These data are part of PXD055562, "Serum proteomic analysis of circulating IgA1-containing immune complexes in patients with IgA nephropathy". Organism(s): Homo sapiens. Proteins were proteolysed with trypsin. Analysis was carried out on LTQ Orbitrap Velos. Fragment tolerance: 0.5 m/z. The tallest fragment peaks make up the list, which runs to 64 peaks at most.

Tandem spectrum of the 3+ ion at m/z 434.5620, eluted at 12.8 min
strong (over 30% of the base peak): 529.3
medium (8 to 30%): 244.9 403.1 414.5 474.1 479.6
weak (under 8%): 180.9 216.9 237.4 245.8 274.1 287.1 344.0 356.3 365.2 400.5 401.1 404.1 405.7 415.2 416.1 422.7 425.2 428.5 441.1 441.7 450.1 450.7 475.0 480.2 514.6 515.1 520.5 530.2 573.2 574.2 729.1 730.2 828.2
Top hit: DEVKEQVAEVR
Confidence: 99%
Theoretical neutral mass: 1300.6623 Da
Error: +1.4 ppm
Neutral mass: 1300.664 Da
Cleavage: one end was not made by the enzyme
Annotated peaks:
216.9: a2
244.9: b2
274.1: y2
344.0: b3
365.2: b6++
403.1: y3
404.1: y3 M+1
405.7: b7-H2O++
414.5: b7++
450.1: b8++
474.1: y4
475.0: y4 M+1
479.6: y8++
514.6: b9++
529.3: y9++
573.2: y5
574.2: y5 M+1
729.1: b6
730.2: b6 M+1